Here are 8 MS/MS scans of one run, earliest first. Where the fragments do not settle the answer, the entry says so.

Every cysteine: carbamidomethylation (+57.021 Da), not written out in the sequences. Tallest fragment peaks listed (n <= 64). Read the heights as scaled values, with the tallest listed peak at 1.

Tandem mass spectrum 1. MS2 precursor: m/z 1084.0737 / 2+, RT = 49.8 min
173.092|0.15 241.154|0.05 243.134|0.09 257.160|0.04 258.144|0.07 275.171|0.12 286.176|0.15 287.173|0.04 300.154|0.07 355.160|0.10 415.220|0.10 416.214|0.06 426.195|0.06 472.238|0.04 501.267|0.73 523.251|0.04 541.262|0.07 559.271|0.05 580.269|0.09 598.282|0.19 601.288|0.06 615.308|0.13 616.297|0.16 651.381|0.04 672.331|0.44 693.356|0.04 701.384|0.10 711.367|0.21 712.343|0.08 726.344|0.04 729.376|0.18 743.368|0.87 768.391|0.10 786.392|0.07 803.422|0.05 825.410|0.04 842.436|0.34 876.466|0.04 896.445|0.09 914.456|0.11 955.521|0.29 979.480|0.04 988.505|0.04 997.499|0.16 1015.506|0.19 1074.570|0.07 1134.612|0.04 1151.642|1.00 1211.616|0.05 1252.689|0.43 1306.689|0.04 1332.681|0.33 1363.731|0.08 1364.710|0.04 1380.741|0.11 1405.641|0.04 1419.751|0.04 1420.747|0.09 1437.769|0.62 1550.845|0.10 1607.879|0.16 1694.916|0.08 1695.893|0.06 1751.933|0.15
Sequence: TALEGSGLGQTPVLVAGNPEQK picked at isotope +1 (prob. 99%)
Mods: none; Monoisotopic mass: 2165.1328 Da; Intensity explained: 88%; Order not fixed by the main ion series: T1-A2, P12-V13, P19-E20, Q21-K22
Assignments: {"173.092": "b2", "243.134": "LE internal", "257.160": "y2-H2O", "258.144": "y2-NH3", "275.171": "y2", "286.176": "b3", "300.154": "LEG internal", "355.160": "PEQ internal", "415.220": "b4", "472.238": "b5", "501.267": "y4", "541.262": "b6-H2O", "559.271": "b6", "598.282": "b7-H2O", "615.308": "y5", "616.297": "b7", "672.331": "y6", "701.384": "a8", "711.367": "b8-H2O", "726.344": "y7-NH3", "729.376": "b8", "743.368": "y7", "768.391": "b9-H2O", "786.392": "b9", "825.410": "y8-NH3", "842.436": "y8", "876.466": "y18 2+", "896.445": "b10-H2O", "914.456": "b10", "955.521": "y9", "997.499": "b11-H2O", "1015.506": "b11", "1074.570": "prec-H2O 2+", "1134.612": "y11-NH3", "1151.642": "y11", "1211.616": "b13", "1252.689": "y12", "1306.689": "b14-H2O", "1363.731": "y13-NH3", "1380.741": "y13", "1419.751": "y14-H2O", "1420.747": "y14-NH3", "1437.769": "y14", "1550.845": "y15", "1607.879": "y16", "1694.916": "y17", "1751.933": "y18"}

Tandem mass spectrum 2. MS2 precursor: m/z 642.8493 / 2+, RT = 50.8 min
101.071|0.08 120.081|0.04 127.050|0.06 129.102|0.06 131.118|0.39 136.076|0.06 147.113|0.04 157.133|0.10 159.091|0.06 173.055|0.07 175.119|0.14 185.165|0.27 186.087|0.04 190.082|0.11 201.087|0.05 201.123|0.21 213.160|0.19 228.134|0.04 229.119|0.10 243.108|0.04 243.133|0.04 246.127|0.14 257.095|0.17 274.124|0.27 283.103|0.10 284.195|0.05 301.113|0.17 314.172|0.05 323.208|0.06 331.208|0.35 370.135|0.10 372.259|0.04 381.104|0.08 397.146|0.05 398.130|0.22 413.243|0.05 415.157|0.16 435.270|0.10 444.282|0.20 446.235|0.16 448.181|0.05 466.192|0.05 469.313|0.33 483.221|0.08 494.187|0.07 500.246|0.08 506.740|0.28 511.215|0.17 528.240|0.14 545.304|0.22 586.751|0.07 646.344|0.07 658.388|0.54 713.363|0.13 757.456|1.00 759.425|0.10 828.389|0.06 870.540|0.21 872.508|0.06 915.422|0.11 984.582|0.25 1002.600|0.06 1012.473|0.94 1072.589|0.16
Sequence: N[+0.9840]GQNIVLVDGVR (prob. 95%)
Mods: deamidation on N1; Monoisotopic mass: 1283.6834 Da; Mass error: +0.5 ppm; Intensity explained: 41%; Order not fixed by the main ion series: N1-G2, G10-V11
Assignments: {"101.071": "immonium Q", "173.055": "b2", "175.119": "y1", "283.103": "b3-H2O", "301.113": "b3", "331.208": "y3", "397.146": "b4-H2O", "398.130": "b4-NH3", "415.157": "b4", "446.235": "y4", "500.246": "a5", "511.215": "b5-NH3", "528.240": "b5", "545.304": "y5", "658.388": "y6", "757.456": "y7", "870.540": "y8", "984.582": "y9"}

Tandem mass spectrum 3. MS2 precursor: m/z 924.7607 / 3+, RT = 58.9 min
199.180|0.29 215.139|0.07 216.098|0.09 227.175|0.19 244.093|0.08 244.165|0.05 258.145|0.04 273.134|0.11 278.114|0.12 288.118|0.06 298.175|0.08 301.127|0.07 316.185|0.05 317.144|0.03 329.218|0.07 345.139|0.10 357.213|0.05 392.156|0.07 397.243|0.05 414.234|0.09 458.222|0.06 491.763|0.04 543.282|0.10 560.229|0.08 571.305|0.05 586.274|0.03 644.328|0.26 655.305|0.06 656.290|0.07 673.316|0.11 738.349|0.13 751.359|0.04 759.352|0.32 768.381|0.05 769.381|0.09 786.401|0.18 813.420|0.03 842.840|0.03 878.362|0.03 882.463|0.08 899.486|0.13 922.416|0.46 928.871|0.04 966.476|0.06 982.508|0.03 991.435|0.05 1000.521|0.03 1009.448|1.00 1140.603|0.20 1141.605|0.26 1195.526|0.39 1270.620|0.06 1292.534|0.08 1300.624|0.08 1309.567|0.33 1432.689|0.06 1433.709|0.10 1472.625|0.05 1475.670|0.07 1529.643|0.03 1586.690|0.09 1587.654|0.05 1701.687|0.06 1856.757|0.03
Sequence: IISQTNEITADGGYNWSYDTEN[-17.0265]GIK (prob. 70%); other (prob. 30%)
Assignments: {"199.180": "a2", "215.139": "IT internal", "216.098": "SQ internal", "227.175": "b2", "244.093": "NE internal", "278.114": "YN internal", "288.118": "TAD internal", "317.144": "SQT internal", "345.139": "TNE internal", "392.156": "GGYN internal", "414.234": "y4", "458.222": "TNEI internal", "543.282": "y5", "644.328": "y6", "759.352": "y7", "768.381": "b7-H2O", "769.381": "b7-NH3", "786.401": "b7", "842.840": "y15-NH3 2+", "878.362": "y16-NH3 2+", "882.463": "b8-NH3", "899.486": "b8", "922.416": "y8", "928.871": "y17-NH3 2+", "982.508": "b9-H2O", "991.435": "y9-H2O", "1000.521": "b9", "1009.448": "y9", "1195.526": "y10", "1292.534": "y11-NH3", "1300.624": "b13", "1309.567": "y11", "1472.625": "y12", "1529.643": "y13", "1586.690": "y14", "1701.687": "y15", "1856.757": "y17-NH3"}

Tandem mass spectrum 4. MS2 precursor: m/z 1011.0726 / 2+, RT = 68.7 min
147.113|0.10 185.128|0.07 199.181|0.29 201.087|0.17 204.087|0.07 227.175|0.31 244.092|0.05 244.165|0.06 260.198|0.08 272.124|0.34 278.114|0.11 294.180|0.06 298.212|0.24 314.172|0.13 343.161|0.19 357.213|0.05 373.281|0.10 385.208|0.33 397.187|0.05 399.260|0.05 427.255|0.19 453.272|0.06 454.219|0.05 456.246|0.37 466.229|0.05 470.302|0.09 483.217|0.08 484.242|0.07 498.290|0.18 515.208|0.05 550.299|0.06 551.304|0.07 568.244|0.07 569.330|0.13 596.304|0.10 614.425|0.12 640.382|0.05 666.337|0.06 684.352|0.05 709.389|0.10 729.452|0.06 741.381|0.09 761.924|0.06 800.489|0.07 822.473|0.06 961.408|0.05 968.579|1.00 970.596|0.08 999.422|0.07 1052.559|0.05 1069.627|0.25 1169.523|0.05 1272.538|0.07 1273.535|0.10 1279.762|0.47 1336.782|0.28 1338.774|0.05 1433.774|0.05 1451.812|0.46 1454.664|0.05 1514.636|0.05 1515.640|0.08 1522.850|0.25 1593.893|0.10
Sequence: IIAEAAN[+0.9840]GPLTPAADQILLK picked at isotope +1 (prob. 90%)
Mods: deamidation on N7; Monoisotopic mass: 2019.1252 Da; Intensity explained: 74%; Order not fixed by the main ion series: P9-L10, P12-A13, Q16-I17
Assignments: {"147.113": "y1", "185.128": "IA internal", "199.181": "a2", "201.087": "AE internal", "227.175": "b2", "244.092": "DQ internal", "260.198": "y2", "272.124": "AEA internal", "298.212": "b3", "314.172": "IAE internal", "343.161": "AEAA internal", "373.281": "y3", "385.208": "IAEA internal", "399.260": "a4", "427.255": "b4", "483.217": "PAADQ internal", "498.290": "b5", "569.330": "b6", "596.304": "PAADQI internal", "614.425": "y5", "640.382": "y12 2+", "684.352": "b7", "729.452": "y6", "741.381": "b8", "761.924": "y15 2+", "800.489": "y7", "968.579": "y9", "1052.559": "b11", "1069.627": "y10", "1279.762": "y12", "1336.782": "y13", "1451.812": "y14", "1522.850": "y15", "1593.893": "y16"}

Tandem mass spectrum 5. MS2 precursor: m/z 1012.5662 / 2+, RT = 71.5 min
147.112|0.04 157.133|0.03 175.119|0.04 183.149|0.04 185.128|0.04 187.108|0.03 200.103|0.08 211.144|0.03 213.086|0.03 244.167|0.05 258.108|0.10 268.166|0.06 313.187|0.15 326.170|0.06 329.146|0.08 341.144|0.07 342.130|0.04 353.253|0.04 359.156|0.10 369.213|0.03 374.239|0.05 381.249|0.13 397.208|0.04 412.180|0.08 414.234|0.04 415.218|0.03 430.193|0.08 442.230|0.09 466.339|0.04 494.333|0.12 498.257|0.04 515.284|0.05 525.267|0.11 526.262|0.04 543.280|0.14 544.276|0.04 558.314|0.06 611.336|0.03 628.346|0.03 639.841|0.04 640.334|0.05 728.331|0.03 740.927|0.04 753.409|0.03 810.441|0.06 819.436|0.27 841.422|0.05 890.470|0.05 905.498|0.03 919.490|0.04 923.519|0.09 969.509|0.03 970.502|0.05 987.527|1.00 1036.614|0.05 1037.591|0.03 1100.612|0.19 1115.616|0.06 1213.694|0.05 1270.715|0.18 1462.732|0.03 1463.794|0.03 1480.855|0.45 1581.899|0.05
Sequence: IAQETPIGLIPAPNSFNLK picked at isotope +1 (prob. 99%)
Mods: none; Monoisotopic mass: 2022.1150 Da; Intensity explained: 80%; Order not fixed by the main ion series: I1-A2, P13-F16, N17-L18
Assignments: {"147.112": "y1", "157.133": "a2", "183.149": "PI-CO internal", "185.128": "b2", "200.103": "AQ internal", "211.144": "PI internal", "258.108": "QE internal", "268.166": "PIG internal", "313.187": "b3", "329.146": "AQE internal", "341.144": "QET-H2O internal", "359.156": "QET internal", "369.213": "TPIG internal", "374.239": "y3", "381.249": "PIGL internal", "414.234": "a4", "430.193": "AQET internal", "442.230": "b4", "494.333": "PIGLI internal", "515.284": "a5", "525.267": "b5-H2O", "543.280": "b5", "640.334": "b6", "740.927": "y14 2+", "753.409": "b7", "810.441": "b8", "819.436": "y7", "890.470": "y8", "923.519": "b9", "969.509": "y9-H2O", "970.502": "y9-NH3", "987.527": "y9", "1036.614": "b10", "1100.612": "y10", "1213.694": "y11", "1270.715": "y12", "1480.855": "y14", "1581.899": "y15"}

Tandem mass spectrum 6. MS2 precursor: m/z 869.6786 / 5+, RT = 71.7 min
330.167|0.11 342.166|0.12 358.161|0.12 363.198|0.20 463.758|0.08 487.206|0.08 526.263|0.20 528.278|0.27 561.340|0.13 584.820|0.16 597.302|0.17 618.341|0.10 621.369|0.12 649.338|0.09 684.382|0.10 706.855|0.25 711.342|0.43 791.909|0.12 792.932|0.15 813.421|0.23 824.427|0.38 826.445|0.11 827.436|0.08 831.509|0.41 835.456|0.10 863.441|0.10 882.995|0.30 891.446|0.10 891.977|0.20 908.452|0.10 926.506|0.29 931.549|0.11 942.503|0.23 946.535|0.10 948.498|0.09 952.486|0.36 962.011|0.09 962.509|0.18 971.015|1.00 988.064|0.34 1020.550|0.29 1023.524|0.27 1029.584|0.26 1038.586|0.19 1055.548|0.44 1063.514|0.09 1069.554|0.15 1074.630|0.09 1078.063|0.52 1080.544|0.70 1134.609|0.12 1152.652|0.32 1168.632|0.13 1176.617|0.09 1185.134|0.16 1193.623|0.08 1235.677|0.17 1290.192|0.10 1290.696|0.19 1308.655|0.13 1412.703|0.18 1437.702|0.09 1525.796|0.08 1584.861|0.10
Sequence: LSLYVALAGIKPHQCLPITIDVGTNNETHLKDPLYIGLR picked at isotope +1 (prob. 90%)
Mods: only the fixed ones; Monoisotopic mass: 4342.3511 Da; Intensity explained: 44%; Order not fixed by the main ion series: L1-A8, G9-C15, P17-I18, N25-L30, D32-L34, Y35-R39
Assignments: {"330.167": "TID internal", "621.369": "y5", "826.445": "b15 2+", "831.509": "b8", "882.995": "b16 2+", "891.977": "y15 2+", "942.503": "y16 2+", "946.535": "y8", "962.011": "y17-H2O 2+", "962.509": "y17-NH3 2+", "971.015": "y17 2+", "988.064": "b18 2+", "1020.550": "y18 2+", "1029.584": "b19-H2O 2+", "1038.586": "b19 2+", "1069.554": "y19-NH3 2+", "1074.630": "y9", "1078.063": "y19 2+", "1134.609": "y20 2+", "1152.652": "b21 2+", "1176.617": "y21-NH3 2+", "1185.134": "y21 2+", "1290.192": "y23 2+", "1290.696": "y23 2+ iso1"}

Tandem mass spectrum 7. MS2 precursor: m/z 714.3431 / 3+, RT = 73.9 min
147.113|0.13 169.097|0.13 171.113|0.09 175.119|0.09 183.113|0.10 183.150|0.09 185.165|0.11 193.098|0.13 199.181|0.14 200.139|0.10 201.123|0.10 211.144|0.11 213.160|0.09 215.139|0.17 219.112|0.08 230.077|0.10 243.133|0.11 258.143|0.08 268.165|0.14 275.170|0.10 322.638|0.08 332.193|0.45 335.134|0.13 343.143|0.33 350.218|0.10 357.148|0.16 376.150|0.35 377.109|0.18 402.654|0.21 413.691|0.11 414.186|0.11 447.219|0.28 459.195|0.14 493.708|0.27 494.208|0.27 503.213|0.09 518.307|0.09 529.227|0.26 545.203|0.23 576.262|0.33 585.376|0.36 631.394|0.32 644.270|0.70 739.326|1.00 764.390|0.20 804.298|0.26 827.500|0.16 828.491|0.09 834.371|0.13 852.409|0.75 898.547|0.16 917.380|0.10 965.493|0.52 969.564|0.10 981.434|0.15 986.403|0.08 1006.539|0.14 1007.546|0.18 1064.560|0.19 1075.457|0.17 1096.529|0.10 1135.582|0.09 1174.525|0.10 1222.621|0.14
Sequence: CTDPAVCLSAVLLYEDGGAK picked at isotope +2 (prob. 99%)
Mods: only the fixed ones; Monoisotopic mass: 2138.0024 Da; Intensity explained: 53%; Order not fixed by the main ion series: C1-D3, P4-A5, S9-A10, G18-A19
Assignments: {"147.113": "y1", "169.097": "PA internal", "171.113": "AV internal", "185.165": "VL-CO internal", "200.139": "y2-H2O", "201.123": "y2-NH3", "213.160": "VL internal", "230.077": "DGG internal", "258.143": "y3-NH3", "268.165": "PAV internal", "275.170": "y3", "332.193": "y4", "377.109": "b3", "447.219": "y5", "545.203": "b5", "576.262": "y6", "644.270": "b6", "739.326": "y7", "804.298": "b7", "852.409": "y8", "917.380": "b8", "965.493": "y9", "986.403": "b9-H2O", "1064.560": "y10", "1075.457": "b10", "1174.525": "b11", "1222.621": "y12"}

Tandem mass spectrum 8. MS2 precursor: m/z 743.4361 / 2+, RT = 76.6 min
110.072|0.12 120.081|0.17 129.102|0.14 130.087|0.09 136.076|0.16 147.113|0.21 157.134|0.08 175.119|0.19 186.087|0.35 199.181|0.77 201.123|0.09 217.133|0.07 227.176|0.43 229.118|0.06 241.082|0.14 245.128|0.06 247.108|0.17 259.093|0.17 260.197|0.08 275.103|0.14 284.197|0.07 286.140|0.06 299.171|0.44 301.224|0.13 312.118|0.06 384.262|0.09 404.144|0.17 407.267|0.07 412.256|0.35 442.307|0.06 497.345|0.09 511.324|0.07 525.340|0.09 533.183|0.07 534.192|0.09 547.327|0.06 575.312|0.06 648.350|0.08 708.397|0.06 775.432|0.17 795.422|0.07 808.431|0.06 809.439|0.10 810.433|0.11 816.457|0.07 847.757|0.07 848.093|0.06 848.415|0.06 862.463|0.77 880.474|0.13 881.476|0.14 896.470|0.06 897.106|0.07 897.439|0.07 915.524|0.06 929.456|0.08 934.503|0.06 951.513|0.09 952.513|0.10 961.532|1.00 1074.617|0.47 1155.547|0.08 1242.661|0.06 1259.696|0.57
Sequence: LIGQIVSSITAS[+27.9949]LR (prob. 40%); LIGQIVSS[+27.9949]ITASLR (prob. 35%); LIGQIVSSIT[+27.9949]ASLR (prob. 15%)
Assignments, assuming the first: {"175.119": "y1", "186.087": "GQ internal", "199.181": "a2", "201.123": "SI internal", "227.176": "b2", "229.118": "S[+27.9949]L internal", "284.197": "b3", "299.171": "IGQ internal", "384.262": "a4", "412.256": "b4", "497.345": "a5", "525.340": "b5", "575.312": "y5", "775.432": "y7", "862.463": "y8", "961.532": "y9", "1074.617": "y10", "1242.661": "y12-NH3", "1259.696": "y12"}

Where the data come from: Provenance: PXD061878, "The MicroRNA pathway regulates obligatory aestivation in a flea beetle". The sample comes from Psylliodes chrysocephalus. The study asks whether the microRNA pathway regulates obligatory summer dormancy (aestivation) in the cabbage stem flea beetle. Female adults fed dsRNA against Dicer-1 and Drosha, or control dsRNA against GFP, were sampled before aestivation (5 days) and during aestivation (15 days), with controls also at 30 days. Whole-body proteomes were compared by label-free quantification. The sample: material: whole body, adult females (pool of 4). Proteins were subjected to digestion with trypsin. Fragmentation by HCD; spectra measured on Q Exactive.